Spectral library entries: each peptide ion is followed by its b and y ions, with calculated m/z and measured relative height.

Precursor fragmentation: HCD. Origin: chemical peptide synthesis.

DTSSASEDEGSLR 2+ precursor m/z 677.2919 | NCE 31
	175.119	10.0% "y1+"
	217.082	29.0% "b2+"
	288.203	4.0% "y2+"
	304.114	4.0% "b3+"
	375.235	3.0% "y3+"
	391.146	3.0% "b4+"
	432.257	18.0% "y4+"
	446.704	2.0% "y8++"
	462.183	5.0% "b5+"
	482.223	2.0% "y9++"
	561.299	21.0% "y5+"
	569.255	2.0% "y11++"
	676.326	31.0% "y6+"
	805.369	30.0% "y7+"
	892.401	100.0% "y8+"
	963.438	46.0% "y9+"
	1050.470	35.0% "y10+"
	1137.502	29.0% "y11+"

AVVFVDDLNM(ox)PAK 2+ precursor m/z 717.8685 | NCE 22
	147.113	7.0% "y1+"
	171.113	36.0% "b2+"
	218.150	1.0% "y2+"
	270.181	58.0% "b3+"
	315.203	39.0% "y3+"
	417.250	46.0% "b4+"
	462.238	9.0% "y4+"
	509.747	4.0% "y9++"
	516.318	28.0% "b5+"
	576.281	19.0% "y5+"
	583.282	32.0% "y10++"
	631.345	5.0% "b6+"
	632.816	69.0% "y11++"
	682.350	1.0% "y12++"
	689.365	10.0% "y6+"
	746.372	4.0% "b7+"
	804.392	18.0% "y7+"
	859.456	6.0% "b8+"
	919.419	100.0% "y8+"
	973.499	3.0% "b9+"
	1018.487	68.0% "y9+"
	1120.534	17.0% "b10+"
	1165.556	67.0% "y10+"
	1264.624	17.0% "y11+"
	1288.624	3.0% "b12+"

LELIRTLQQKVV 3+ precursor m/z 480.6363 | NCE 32
	118.086	18.6% "y1+"
	173.128	3.4% "y3++"
	217.155	16.9% "y2+"
	243.134	100.0% "b2+"
	345.250	16.9% "y3+"
	356.218	10.2% "b3+"
	473.308	5.1% "y4+"
	486.303	6.8% "y8++"
	542.846	22.0% "y9++"
	599.388	64.4% "y10++"
	661.911	5.1% "b11++"
	663.909	35.6% "y11++"
	726.451	23.7% "b6+"
	839.535	5.1% "b7+"
	971.600	5.1% "y8+"

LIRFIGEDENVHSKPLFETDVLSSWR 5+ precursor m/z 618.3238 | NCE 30
	175.119	7.0% "y1+"
	224.619	1.0% "y3++"
	227.175	2.0% "b2+"
	268.135	2.0% "y4++"
	324.677	2.0% "y5++"
	361.198	9.0% "y2+"
	383.277	2.0% "b3+"
	448.230	22.0% "y3+"
	530.345	3.0% "b4+"
	535.262	100.0% "y4+"
	594.306	4.0% "b10++"
	643.429	2.0% "b5+"
	643.841	1.0% "b11++"
	648.346	26.0% "y5+"
	666.027	1.0% "b17+++"
	709.041	4.0% "b18+++"
	712.370	6.0% "b12++"
	742.723	4.0% "b19+++"
	747.415	5.0% "y6+"
	755.886	3.0% "b13++"
	781.066	54.0% "b20+++"
	814.088	5.0% "b21+++"
	815.728	1.0% "y21+++"
	819.934	6.0% "b14++"
	829.493	2.0% "b7+"
	862.442	3.0% "y7+"
	901.465	1.0% "y15++"
	925.002	4.0% "b16++"
	944.520	5.0% "b8+"
	963.489	2.0% "y8+"
	998.536	2.0% "b17++"
	1063.057	2.0% "b18++"
	1073.563	2.0% "b9+"
	1171.095	3.0% "b20++"
	1187.605	3.0% "b10+"
	1286.674	3.0% "b11+"

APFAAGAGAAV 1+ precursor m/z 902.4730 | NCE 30
	169.097	19.0% "b2+"
	316.166	87.0% "b3+"
	387.203	100.0% "b4+"
	445.241	9.0% "y6+"
	458.240	49.0% "b5+"
	515.261	72.0% "b6+"
	516.278	10.0% "y7+"
	586.298	48.0% "b7+"
	643.320	54.0% "b8+"
	714.357	67.0% "b9+"
	785.394	24.0% "b10+"

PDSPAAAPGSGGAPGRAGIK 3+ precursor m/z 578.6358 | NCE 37
	147.113	9.0% "y1+"
	213.087	57.0% "b2+"
	300.119	36.0% "b3+"
	317.218	1.0% "y3+"
	349.719	29.0% "y7++"
	385.238	2.0% "y8++"
	388.255	3.0% "y4+"
	397.172	5.0% "b4+"
	442.259	4.0% "y10++"
	468.209	10.0% "b5+"
	485.775	8.0% "y11++"
	514.286	9.0% "y12++"
	539.246	16.0% "b6+"
	562.812	92.0% "y13++"
	598.331	17.0% "y14++"
	601.378	8.0% "y6+"
	610.283	20.0% "b7+"
	633.849	4.0% "y15++"
	669.368	5.0% "y16++"
	698.431	96.0% "y7+"
	717.894	9.0% "y17++"
	764.357	1.0% "b9+"
	769.468	11.0% "y8+"
	826.489	19.0% "y9+"
	883.511	32.0% "y10+"
	965.432	4.0% "b12+"
	970.543	22.0% "y11+"
	1027.564	41.0% "y12+"
	1124.617	100.0% "y13+"
	1195.654	10.0% "y14+"
	1266.691	7.0% "y15+"
	1337.728	1.0% "y16+"